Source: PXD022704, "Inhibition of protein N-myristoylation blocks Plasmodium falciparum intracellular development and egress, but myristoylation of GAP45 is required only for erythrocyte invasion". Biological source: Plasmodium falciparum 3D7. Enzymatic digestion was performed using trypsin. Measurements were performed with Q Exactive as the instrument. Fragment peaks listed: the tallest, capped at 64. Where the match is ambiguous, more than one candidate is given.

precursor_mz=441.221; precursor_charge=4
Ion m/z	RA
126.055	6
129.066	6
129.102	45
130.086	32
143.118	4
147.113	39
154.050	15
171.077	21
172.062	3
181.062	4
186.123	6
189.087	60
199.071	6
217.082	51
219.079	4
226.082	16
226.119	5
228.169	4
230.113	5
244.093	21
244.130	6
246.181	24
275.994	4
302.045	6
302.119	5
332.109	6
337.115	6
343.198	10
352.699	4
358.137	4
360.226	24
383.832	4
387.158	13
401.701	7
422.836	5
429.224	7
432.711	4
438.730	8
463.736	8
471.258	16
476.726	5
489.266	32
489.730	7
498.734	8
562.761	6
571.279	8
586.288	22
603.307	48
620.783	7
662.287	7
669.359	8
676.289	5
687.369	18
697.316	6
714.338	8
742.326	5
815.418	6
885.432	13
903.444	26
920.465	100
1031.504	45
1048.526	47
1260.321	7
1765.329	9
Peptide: SEDKKVDTQQNENVK
Estimated probability: 0.99
Mods: none | Share of listed intensity explained: 62% | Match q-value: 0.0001 | Protein match: Ubiquitin-like domain-containing protein (PF3D7_0819600, Q8IB31) | Location: 213-227 | Protein's organism: Plasmodium falciparum | Neutral mass: 1760.855 Da | Residues the ladder does not order: S1-E2, K4-V6
Matched peaks:
  189.087 a_2
  217.082 b_2
  603.307 y_5
  129.102 y_1-H2O
  1031.504 b_9
  147.113 y_1
  489.266 y_4
  130.086 y_1-NH3
  903.444 b_8
  360.226 y_3
  246.181 y_2
  586.288 y_5-NH3
  244.093 int NE
  687.369 b_6
  471.258 y_4-H2O
  226.082 int NE-H2O
  885.432 b_8-H2O
  343.198 y_3-NH3
  669.359 b_6-H2O
  714.338 y_6-NH3
  571.279 b_5-NH3
  401.701 b_7^2+
  244.130 int DK
  332.109 b_3
  199.071 b_2-H2O
  230.113 int TQ
  358.137 int NEN
  228.169 y_2-H2O